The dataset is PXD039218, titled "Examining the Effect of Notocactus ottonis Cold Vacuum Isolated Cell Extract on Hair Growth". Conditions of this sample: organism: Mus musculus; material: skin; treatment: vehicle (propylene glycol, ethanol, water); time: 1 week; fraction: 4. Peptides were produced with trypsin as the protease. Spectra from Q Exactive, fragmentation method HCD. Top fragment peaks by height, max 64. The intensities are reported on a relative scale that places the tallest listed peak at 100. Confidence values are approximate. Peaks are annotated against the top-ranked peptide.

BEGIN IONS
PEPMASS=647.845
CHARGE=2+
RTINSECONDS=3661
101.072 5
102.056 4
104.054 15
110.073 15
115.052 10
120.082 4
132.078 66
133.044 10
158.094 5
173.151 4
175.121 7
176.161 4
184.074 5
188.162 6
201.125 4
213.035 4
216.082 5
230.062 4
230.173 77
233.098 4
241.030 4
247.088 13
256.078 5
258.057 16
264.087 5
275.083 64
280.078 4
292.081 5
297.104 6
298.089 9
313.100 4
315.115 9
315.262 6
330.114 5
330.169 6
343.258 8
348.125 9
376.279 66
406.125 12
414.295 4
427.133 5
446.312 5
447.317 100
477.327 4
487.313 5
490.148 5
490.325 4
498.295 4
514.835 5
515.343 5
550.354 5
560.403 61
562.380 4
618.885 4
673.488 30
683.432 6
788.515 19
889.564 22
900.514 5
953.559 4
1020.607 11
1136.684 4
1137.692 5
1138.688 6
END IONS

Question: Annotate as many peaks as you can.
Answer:
447.32 → y2
230.17 → cleaved tag
376.28 → y1
275.08 → b2
560.40 → y3
673.49 → y4
889.56 → y6
788.52 → y5
258.06 → b2-NH3
104.05 → imm M
247.09 → a2
406.13 → b3
1020.61 → y7
133.04 → imm C(cam)
348.13 → int MTD
330.17 → int TDL
490.15 → b4-NH3
330.11 → int MTD-H2O
292.08 → int C[+57.0215]M
264.09 → int C[+57.0215]M-CO
233.10 → int MT

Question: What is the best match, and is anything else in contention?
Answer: NC[+57.0215]MTDLLAK[+229.1629] 99%

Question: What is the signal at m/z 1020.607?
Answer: For m/z 1020.607, the assignment is y7: the last 7 residues (MTDLLAK), charge 1+.

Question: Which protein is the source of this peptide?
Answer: Receptor expression-enhancing protein 5 (Reep5, Q60870, Mus musculus), residues 13 to 21.

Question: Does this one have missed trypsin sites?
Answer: Count: 0.

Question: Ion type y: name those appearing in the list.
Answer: y1, y2, y3, y4, y5, y6 and y7.